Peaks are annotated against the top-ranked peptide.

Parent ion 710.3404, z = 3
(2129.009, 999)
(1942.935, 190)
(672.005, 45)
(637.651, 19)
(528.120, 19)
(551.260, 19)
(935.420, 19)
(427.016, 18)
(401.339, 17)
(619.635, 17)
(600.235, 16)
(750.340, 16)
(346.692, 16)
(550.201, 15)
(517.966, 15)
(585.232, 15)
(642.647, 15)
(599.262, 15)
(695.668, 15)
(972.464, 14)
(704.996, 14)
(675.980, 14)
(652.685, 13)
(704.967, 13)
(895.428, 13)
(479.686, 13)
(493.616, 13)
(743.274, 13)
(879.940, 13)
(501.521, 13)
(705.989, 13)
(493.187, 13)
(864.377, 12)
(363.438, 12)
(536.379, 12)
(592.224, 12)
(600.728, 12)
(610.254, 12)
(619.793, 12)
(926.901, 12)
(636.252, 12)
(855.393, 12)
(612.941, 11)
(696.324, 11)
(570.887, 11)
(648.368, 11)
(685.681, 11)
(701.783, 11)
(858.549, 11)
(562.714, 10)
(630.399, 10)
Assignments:
| m/z | ion |
|---|---|
| 879.940 | y16++ |
| 1942.935 | y18+ |
| 2129.009 | prec+ |
Peptide call: DAPSFAEQTNTAEVLVTGIK plus a calcium ion in place of two protons (+37.947 Da), site not determined [uncertain]
Precursor neutral mass: 2127.999 Da

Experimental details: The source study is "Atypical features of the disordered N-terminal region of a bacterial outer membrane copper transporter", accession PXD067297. Sample from Caulobacter vibrioides NA1000. Sample conditions: strain: NA1000; medium: PYE. Digestion: trypsin. Spectrometer: timsTOF Pro.